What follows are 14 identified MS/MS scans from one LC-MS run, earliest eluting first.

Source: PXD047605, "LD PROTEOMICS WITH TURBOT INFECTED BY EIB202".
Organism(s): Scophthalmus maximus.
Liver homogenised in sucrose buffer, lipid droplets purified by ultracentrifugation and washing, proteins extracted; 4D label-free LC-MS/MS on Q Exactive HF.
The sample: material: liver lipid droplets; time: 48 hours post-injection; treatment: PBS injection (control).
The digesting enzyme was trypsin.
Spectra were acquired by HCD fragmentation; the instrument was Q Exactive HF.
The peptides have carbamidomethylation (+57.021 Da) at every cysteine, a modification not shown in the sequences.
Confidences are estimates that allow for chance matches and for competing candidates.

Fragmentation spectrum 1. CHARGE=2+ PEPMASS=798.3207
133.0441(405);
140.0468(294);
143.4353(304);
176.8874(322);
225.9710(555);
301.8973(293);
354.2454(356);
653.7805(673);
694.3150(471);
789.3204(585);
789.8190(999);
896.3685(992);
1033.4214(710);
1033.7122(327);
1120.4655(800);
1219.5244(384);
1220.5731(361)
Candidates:
- CESVSHSDSSSGSGGR, probable, 90%
Protein match: EGF-like domain-containing protein (SMAX5B_014046, A0A2U9BGW7) | Neutral mass: 1594.627 Da
Fragment matches: a1 at 133.0441, y14^2+ at 653.7805, y8 at 694.3150, parent-H2O^2+ at 789.3204, parent-NH3^2+ at 789.8190, y10 at 896.3685, y11 at 1033.4214, y12 at 1120.4655, y13 at 1219.5244

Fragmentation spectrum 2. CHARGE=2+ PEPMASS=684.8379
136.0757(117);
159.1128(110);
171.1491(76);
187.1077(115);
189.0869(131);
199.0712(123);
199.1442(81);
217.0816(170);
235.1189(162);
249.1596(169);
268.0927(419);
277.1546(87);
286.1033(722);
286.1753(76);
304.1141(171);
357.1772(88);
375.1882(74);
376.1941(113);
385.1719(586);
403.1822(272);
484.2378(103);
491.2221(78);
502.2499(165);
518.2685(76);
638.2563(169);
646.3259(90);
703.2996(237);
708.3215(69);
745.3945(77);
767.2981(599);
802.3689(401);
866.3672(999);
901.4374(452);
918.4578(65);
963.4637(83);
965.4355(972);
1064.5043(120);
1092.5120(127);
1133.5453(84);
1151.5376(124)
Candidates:
- YLEAM[Oxidation]VQSQQR, probable, 90%
Neutral mass: 1367.661 Da
Fragment matches: imm. Y at 136.0757, a2 at 249.1596, b2 at 277.1546, y4 at 518.2685, y5 at 646.3259, y6 at 745.3945, y8 at 963.4637, y9 at 1092.5120
Probable second peptide in the scan: DTSVVVEM[Oxidation]DNSR/2 at m/z 684.31, with b2 at 217.0816, b3 at 304.1141, y3 at 376.1941, b4 at 403.1822, y4 at 491.2221, b5 at 502.2499, y5 at 638.2563, y6 at 767.2981, y7 at 866.3672, y8 at 965.4355, y9 at 1064.5043, y10 at 1151.5376

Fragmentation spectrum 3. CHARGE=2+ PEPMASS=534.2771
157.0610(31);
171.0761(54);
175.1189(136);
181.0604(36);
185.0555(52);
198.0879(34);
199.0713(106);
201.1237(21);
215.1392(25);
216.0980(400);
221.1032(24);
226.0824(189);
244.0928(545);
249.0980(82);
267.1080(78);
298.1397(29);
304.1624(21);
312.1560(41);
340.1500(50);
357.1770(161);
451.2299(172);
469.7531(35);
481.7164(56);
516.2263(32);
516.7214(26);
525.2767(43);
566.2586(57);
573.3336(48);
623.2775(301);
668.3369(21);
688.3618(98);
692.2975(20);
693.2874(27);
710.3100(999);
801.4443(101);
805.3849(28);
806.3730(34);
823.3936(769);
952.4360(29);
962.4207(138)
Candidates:
- EHIDAVLDR, probable, 90%
Neutral mass: 1066.540 Da
Fragment matches: y1 at 175.1189, b2-H2O at 249.0980, b2 at 267.1080, y8^2+ at 469.7531, parent-H2O^2+ at 525.2767, b5 at 566.2586, y5 at 573.3336, y6 at 688.3618, y7 at 801.4443
Probable second peptide in the scan: NELSGDFER/2 at m/z 533.74, with b2 at 244.0928, y2 at 304.1624, b3 at 357.1770, y3 at 451.2299, y5 at 623.2775, y6 at 710.3100, y7 at 823.3936, y8 at 952.4360

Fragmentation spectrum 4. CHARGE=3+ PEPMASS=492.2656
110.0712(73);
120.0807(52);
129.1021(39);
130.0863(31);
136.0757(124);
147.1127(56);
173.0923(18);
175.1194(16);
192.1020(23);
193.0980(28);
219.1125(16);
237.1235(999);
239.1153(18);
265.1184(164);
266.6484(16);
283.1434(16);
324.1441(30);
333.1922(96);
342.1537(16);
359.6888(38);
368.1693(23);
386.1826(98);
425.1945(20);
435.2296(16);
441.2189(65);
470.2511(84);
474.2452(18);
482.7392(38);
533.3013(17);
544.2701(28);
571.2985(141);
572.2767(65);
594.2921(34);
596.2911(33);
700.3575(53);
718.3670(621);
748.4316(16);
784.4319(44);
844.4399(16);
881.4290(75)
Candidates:
- HSLPPVTTHNMLK, probable, 90%
Neutral mass: 1473.775 Da
Fragment matches: imm. H at 110.0712, y1-H2O at 129.1021, y1-NH3 at 130.0863, y1 at 147.1127, b5^2+ at 266.6484, b4 at 435.2296, y7 at 844.4399
Probable second peptide in the scan: TYFTHWK/2 at m/z 491.74, with b2 at 265.1184, y2 at 333.1922, y3 at 470.2511, y4 at 571.2985, y5 at 718.3670, y6 at 881.4290

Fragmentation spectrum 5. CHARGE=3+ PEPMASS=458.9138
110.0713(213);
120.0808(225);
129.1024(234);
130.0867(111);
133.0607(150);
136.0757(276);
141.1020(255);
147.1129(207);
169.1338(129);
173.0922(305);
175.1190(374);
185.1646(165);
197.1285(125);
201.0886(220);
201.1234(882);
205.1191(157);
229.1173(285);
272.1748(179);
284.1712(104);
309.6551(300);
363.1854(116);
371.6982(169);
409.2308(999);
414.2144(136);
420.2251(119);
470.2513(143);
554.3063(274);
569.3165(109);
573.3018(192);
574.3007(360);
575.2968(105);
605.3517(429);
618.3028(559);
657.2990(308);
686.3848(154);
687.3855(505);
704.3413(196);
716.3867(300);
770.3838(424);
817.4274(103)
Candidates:
- YLHENIPVPHR, confident, 99%
Protein match: Delta-1-pyrroline-5-carboxylate synthase (LOC118284043, A0A8D3DID0) | Neutral mass: 1373.720 Da
Fragment matches: imm. H at 110.0713, imm. Y at 136.0757, y1 at 175.1190, y3^2+ at 205.1191, y3 at 409.2308, b3 at 414.2144, y5 at 605.3517, b5 at 657.2990, b6 at 770.3838

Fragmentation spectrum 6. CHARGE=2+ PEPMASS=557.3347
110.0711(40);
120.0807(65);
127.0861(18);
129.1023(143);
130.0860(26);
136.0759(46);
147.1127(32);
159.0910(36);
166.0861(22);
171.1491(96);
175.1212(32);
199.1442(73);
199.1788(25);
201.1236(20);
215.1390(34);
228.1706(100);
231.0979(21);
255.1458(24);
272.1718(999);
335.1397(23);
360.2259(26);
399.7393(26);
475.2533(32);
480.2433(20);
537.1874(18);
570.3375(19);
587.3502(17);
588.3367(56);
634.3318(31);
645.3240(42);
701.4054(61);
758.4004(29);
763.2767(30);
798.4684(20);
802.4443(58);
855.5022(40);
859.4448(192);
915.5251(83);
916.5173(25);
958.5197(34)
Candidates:
- VVLTNGVAGVGK, confident, 99%
Neutral mass: 1112.655 Da
Fragment matches: y1-H2O at 129.1023, y1-NH3 at 130.0860, y1 at 147.1127, a2 at 171.1491, b2 at 199.1442, y4 at 360.2259, y7 at 587.3502, y9 at 802.4443, y10 at 915.5251

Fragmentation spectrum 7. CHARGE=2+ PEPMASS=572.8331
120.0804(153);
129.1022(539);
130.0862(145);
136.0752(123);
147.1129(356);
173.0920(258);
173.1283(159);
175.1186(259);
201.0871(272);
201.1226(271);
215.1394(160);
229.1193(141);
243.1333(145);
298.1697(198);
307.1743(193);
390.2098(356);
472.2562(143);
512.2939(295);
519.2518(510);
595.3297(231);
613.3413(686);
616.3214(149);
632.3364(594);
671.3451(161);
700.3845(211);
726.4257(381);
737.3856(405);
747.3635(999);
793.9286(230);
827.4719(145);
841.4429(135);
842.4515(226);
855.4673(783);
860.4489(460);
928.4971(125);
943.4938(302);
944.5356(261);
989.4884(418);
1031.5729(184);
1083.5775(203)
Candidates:
- LSSEQLQLVK, probable, 90%
Neutral mass: 1143.652 Da
Fragment matches: y1-H2O at 129.1022, y1-NH3 at 130.0862, y1 at 147.1129, a2 at 173.1283, b2 at 201.1226, y8 at 944.5356, y9 at 1031.5729
Probable second peptide in the scan: RQVQTLEIDLESQR/3 at m/z 572.31, with y1 at 175.1186, y3 at 390.2098, b4 at 512.2939, y4 at 519.2518, b5 at 613.3413, y5 at 632.3364, b6 at 726.4257, y6 at 747.3635, b7 at 855.4673, y7 at 860.4489, y8 at 989.4884, b9 at 1083.5775

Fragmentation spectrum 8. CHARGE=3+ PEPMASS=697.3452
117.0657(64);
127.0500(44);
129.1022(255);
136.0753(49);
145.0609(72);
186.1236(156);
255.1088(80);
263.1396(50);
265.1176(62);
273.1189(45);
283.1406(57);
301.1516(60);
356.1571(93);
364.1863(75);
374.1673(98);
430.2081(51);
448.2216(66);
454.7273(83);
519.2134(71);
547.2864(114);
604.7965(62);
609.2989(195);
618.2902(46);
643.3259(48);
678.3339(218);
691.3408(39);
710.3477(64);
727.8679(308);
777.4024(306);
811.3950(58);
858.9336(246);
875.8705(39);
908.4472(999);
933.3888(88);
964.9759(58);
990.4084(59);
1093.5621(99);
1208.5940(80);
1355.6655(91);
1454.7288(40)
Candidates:
- GSQTYVVFDGKPTTPYSSR, confident, 99%
Neutral mass: 2089.014 Da
Fragment matches: a2 at 117.0657, b2-H2O at 127.0500, imm. Y at 136.0753, b2 at 145.0609, int GK at 186.1236, b3-H2O at 255.1088, int YV at 263.1396, int TY at 265.1176, b3 at 273.1189, int DGK at 301.1516, b4-H2O at 356.1571, int TYV at 364.1863, b4 at 374.1673, int FDGK at 448.2216, y8^2+ at 454.7273, y10^2+ at 547.2864, y11^2+ at 604.7965, y5 at 609.2989, b6-H2O at 618.2902, y12^2+ at 678.3339, parent-H2O^3+ at 691.3408, y6 at 710.3477, y13^2+ at 727.8679, y14^2+ at 777.4024, y7 at 811.3950, y15^2+ at 858.9336, y8 at 908.4472, y17-NH3^2+ at 964.9759, y10 at 1093.5621, y11 at 1208.5940, y12 at 1355.6655, y13 at 1454.7288

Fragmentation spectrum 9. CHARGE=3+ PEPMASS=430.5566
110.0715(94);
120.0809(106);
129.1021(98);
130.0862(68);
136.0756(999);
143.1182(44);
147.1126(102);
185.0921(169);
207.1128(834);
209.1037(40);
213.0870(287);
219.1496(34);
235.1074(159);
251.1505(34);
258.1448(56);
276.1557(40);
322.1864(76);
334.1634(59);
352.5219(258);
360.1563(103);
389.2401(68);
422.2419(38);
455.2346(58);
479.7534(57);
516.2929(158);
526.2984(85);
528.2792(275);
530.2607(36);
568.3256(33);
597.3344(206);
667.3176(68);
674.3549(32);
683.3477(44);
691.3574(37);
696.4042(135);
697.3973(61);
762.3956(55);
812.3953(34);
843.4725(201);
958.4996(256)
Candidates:
- AYPDFVAHLEK, confident, 99%
Neutral mass: 1288.648 Da
Fragment matches: imm. H at 110.0715, imm. F at 120.0809, y1-H2O at 129.1021, y1-NH3 at 130.0862, imm. Y at 136.0756, y1 at 147.1126, int PD-CO at 185.0921, a2 at 207.1128, int AH at 209.1037, int PD at 213.0870, b2 at 235.1074, int HL at 251.1505, y2-H2O at 258.1448, y2 at 276.1557, int AHL at 322.1864, y9^3+ at 352.5219, int PDF at 360.1563, y3 at 389.2401, y7^2+ at 422.2419, y8^2+ at 479.7534, y4 at 526.2984, y9^2+ at 528.2792, int PDFVA at 530.2607, y5 at 597.3344, int PDFVAH at 667.3176, y6 at 696.4042, y7 at 843.4725, y8 at 958.4996

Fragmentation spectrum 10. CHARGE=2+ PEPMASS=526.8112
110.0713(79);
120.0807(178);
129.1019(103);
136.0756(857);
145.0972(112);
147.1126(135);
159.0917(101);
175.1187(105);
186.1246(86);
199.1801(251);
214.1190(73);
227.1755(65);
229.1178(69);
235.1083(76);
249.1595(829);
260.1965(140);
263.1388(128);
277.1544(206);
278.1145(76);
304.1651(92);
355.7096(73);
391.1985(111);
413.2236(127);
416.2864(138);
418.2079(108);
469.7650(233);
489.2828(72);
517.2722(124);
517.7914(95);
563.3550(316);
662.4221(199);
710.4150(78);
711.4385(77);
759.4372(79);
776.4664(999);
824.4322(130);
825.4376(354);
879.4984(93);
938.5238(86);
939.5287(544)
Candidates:
- IYNVFGVIK, confident, 99%
Protein match: Transferrin receptor protein 1 (C8B, A0A2U9BKI9) | Neutral mass: 1051.608 Da
Fragment matches: imm. F at 120.0807, y1-H2O at 129.1019, imm. Y at 136.0756, y1 at 147.1126, int NV-CO at 186.1246, int NV at 214.1190, a2 at 249.1595, y2 at 260.1965, b2 at 277.1544, int YN at 278.1145, int VFG at 304.1651, b3 at 391.1985, y4 at 416.2864, int NVFG at 418.2079, y5 at 563.3550, y6 at 662.4221, y7-NH3 at 759.4372, y7 at 776.4664, y8 at 939.5287

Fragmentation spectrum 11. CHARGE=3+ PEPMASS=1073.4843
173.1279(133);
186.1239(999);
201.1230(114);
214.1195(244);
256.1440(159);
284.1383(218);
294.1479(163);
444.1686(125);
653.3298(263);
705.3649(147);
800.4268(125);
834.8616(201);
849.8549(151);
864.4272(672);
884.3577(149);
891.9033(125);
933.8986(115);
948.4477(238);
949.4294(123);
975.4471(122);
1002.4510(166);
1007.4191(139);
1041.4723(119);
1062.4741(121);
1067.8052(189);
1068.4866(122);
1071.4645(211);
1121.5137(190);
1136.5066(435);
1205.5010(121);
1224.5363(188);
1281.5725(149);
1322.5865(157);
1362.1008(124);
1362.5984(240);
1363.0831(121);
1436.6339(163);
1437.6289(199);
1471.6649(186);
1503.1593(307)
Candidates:
- NVPWCFFSTNHGYTAESVEQPNPYVM[Oxidation]K, probable, 90%
Neutral mass: 3217.431 Da
Fragment matches: a2 at 186.1239, b2 at 214.1195, int PW-CO at 256.1440, int PW at 284.1383, y2 at 294.1479, int PWC at 444.1686, y5 at 653.3298, y7-CH4SO at 800.4268, y7 at 864.4272, b15^2+ at 891.9033, y8-NH3 at 975.4471, parent-NH3^3+ at 1067.8052, y9 at 1121.5137, y22^2+ at 1281.5725, y25^2+ at 1503.1593

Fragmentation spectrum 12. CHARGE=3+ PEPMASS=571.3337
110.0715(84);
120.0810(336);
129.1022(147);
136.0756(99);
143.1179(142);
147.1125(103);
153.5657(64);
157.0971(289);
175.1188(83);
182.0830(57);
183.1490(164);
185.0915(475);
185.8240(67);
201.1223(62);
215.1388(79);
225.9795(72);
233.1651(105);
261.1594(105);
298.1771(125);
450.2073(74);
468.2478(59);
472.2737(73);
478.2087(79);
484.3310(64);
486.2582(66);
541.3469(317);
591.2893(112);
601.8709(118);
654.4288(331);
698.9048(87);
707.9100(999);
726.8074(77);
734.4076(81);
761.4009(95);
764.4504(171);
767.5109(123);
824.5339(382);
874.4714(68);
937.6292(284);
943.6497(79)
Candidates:
- SPLPDAGHLGILGPVLR, confident, 99%
Neutral mass: 1710.979 Da
Fragment matches: imm. H at 110.0715, a2 at 157.0971, y1 at 175.1188, b2 at 185.0915, b3 at 298.1771, y14^3+ at 472.2737, y5 at 541.3469, int PDAGHL at 591.2893, y12^2+ at 601.8709, y6 at 654.4288, y14-H2O^2+ at 698.9048, y14^2+ at 707.9100, y15^2+ at 764.4504, y7 at 767.5109, y8 at 824.5339, y9 at 937.6292

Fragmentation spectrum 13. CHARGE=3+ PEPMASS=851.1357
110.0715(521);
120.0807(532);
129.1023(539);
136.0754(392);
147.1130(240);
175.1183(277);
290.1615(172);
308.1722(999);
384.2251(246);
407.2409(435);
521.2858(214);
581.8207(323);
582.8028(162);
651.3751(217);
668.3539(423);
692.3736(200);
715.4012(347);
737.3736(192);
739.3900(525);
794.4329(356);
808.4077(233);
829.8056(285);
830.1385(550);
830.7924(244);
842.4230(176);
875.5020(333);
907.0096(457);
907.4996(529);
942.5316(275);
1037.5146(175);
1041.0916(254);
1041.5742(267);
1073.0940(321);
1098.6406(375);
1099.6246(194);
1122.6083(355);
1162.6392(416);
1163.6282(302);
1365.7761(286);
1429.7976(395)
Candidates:
- GLHVNFAPASKPGLPM[Oxidation]ILSIM[Oxidation]LGR, probable, 90%
Neutral mass: 2550.385 Da
Fragment matches: imm. H at 110.0715, imm. F at 120.0807, y1 at 175.1183, b3-H2O at 290.1615, b3 at 308.1722, int PASK at 384.2251, b4 at 407.2409, b5 at 521.2858, y10^2+ at 581.8207, b6 at 668.3539, y6 at 692.3736, y13^2+ at 715.4012, b7 at 739.3900, y22^3+ at 794.4329, parent-CH4SO^3+ at 829.8056, parent-CH4SO^3+ isotope at 830.1385, y17^2+ at 907.0096, y18^2+ at 942.5316, y20-CH4SO^2+ at 1041.0916, y20^2+ at 1073.0940, y10-CH4SO at 1098.6406, b11 at 1122.6083, y10 at 1162.6392, y13 at 1429.7976

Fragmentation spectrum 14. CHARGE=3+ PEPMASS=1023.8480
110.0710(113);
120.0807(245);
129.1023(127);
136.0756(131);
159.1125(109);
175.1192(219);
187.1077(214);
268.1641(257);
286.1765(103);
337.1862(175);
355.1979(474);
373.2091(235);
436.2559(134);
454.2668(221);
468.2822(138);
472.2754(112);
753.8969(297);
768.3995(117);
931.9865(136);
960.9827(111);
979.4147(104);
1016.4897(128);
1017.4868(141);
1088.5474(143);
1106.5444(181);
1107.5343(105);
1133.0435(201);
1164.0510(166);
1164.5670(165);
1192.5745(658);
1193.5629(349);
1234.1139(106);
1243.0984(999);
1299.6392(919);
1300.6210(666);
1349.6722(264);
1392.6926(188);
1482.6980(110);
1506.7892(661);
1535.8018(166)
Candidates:
- VSVSVITGDSFDEQVPAHLNQMVAELQR, probable, 90%
Neutral mass: 3068.522 Da
Fragment matches: imm. H at 110.0710, imm. F at 120.0807, a2 at 159.1125, y1 at 175.1192, b2 at 187.1077, b3-H2O at 268.1641, b3 at 286.1765, b4-H2O at 355.1979, b4 at 373.2091, b5-H2O at 454.2668, b5 at 472.2754, y13^2+ at 753.8969, y16^2+ at 931.9865, y9 at 1088.5474, y19^2+ at 1106.5444, y20^2+ at 1164.0510, y21^2+ at 1192.5745, y22^2+ at 1243.0984, y23^2+ at 1299.6392, y25^2+ at 1392.6926, y13 at 1506.7892